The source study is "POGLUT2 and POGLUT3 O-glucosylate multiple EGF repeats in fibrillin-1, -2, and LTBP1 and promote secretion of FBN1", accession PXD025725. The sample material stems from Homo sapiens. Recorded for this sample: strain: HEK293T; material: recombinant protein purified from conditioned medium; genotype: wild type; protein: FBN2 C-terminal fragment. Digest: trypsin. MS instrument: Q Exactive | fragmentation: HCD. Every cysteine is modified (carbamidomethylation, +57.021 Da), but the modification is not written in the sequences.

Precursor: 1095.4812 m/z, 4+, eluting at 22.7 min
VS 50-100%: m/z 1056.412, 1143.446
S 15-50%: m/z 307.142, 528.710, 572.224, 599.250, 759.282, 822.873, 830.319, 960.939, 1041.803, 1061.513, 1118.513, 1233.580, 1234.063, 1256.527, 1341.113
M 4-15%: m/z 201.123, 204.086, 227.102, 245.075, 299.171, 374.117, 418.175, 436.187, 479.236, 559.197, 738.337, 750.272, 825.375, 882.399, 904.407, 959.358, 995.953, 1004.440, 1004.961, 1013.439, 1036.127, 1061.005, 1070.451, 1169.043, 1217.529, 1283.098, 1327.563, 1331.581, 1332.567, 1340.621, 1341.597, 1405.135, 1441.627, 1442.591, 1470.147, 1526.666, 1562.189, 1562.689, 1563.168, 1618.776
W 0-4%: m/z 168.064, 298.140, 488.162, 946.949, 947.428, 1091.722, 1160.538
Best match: VGQGHCVSGMGFNKGQYLSLDTEVDEENALSPEACYECK 0.99
Mods: only the fixed ones
Calculated monoisotopic mass: 4377.8923 Da
Intensity explained: 83%
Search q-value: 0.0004
Neutral mass: 4377.896 Da
Assigned peaks: y2+ 307.142, y3+ 436.187, y4+ 599.250, y5+ 759.282, y6+ 830.319, y7+ 959.358, y8+ 1056.412, y8++ 528.710, y9+ 1143.446, y9++ 572.224, y10+ 1256.527, y11+ 1327.563, y12+ 1441.627, b5+ 479.236, b7+ 738.337, b8+ 825.375, b9+ 882.399, b10+ 1013.439, b11+ 1070.451, b12+ 1217.529, b13+ 1331.581, b16++ 822.873, b17++ 904.407, b18++ 960.939, b20++ 1061.005, b21++ 1118.513, b22++ 1169.043, b23++ 1233.580, b24++ 1283.098, b25++ 1340.621, b26++ 1405.135, b28++ 1526.666, b29++ 1562.189, b29+++ 1041.803, y3-H2O+ 418.175, b19-NH3++ 995.953, b22-NH3++ 1160.538, internal-LS 201.123, internal-PE 227.102, internal-DE 245.075, internal-PEA 298.140, internal-NAL 299.171, internal-DEEN 488.162, internal-PEACYE 750.272, b20++ iso1 1061.513, b29++ iso1 1562.689